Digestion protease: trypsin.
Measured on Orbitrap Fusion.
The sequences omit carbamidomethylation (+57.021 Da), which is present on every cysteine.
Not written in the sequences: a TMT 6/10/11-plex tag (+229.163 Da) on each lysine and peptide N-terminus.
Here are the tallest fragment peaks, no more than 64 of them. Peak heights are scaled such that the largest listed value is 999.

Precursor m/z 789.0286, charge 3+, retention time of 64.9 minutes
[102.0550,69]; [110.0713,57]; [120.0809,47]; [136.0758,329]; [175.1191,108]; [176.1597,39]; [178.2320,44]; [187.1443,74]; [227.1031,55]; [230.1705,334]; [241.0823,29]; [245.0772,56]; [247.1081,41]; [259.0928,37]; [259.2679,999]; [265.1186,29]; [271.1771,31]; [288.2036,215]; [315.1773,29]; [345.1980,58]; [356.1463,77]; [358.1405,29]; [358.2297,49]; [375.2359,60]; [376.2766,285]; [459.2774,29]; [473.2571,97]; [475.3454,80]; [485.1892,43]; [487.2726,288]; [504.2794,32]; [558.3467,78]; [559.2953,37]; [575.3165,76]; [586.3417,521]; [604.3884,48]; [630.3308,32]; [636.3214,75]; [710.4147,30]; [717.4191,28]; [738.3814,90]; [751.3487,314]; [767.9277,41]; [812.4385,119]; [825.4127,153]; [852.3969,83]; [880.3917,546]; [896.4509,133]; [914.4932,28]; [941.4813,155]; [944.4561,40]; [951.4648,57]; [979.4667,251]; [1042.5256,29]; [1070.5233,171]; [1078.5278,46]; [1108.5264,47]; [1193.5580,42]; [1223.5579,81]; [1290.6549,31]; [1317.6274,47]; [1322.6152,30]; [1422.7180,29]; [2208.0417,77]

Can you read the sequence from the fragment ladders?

Taking the precursor at m/z 789.0286 with its charge of 3+, we get a neutral mass of 2364.064 Da.

Stepping through the y ions from the C-terminus, beginning from water plus a proton (19.018):
y1 175.1191: +156.1013 = R
y2 288.2036: +113.0845 = L/I
y3 375.2359: +87.0323 = S
y4 504.2794: +129.0435 = E
y5 575.3165: +71.0371 = A
y6 738.3814: +163.0649 = Y
y7 825.4127: +87.0313 = S
y8 896.4509: +71.0382 = A
Difference between MH+ and the last y ion: 1468.62 = residues not identified by this step

We read the b series from the N-terminus, starting from a proton (1.007):
b1 345.1980: +344.1907 = D with the terminal +229.16
b2 473.2571: +128.0591 = Q
b3 636.3214: +163.0643 = Y
b4 751.3487: +115.0273 = D
b5 880.3917: +129.0430 = E
b6 979.4667: +99.0750 = V
b7 1078.5278: +99.0611 = V
b8 1193.5580: +115.0302 = D

b 1193.5580 plus y 896.4509 differs from the neutral mass plus two protons by 276.07 = possibly E + M(+15.99) (order not shown)

Partial sequence: DQYDEVVD[276.07 Da]ASYAESLR. Each L may be isoleucine.

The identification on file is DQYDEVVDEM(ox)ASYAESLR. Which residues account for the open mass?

EM(ox) accounts for the 276.07 gap (calc. 276.078).
Calculated mass 2364.063 Da; observed 2364.064 Da.

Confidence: 99%
Annotation:
y1: 175.1191
y2: 288.2036
y3: 375.2359
y4: 504.2794
y5: 575.3165
y6: 738.3814
y7: 825.4127
y8: 896.4509
b1: 345.1980
b2: 473.2571
b3: 636.3214
b4: 751.3487
b5: 880.3917
b6: 979.4667
b7: 1078.5278
b8: 1193.5580
y2-17: 271.1771
y10-64: 1108.5264
y11-64: 1223.5579
a5: 852.3969
a6: 951.4648
E immonium: 102.0550
Y immonium: 136.0758
cleaved tag: 230.1705